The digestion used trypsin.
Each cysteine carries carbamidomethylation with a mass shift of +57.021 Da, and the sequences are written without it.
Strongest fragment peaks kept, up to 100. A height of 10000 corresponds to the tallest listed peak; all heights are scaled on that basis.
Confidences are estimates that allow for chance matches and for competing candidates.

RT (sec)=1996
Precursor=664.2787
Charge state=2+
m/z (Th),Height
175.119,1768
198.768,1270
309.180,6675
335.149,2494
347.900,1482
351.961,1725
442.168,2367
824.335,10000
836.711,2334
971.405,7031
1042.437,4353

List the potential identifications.
GNNAFCSLECR
How sure: secure, 99%

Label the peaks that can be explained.
* 824.335 = y6
* 971.405 = y7
* 1042.437 = y8
* 335.149 = y2
* 175.119 = y1

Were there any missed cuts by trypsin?
No, none.

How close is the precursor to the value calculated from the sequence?
Error -1.2 ppm vs. calculated m/z 664.2795.

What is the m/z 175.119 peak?
The peak at m/z 175.119 belongs to y1, i.e. the last residue (R), charge 1+.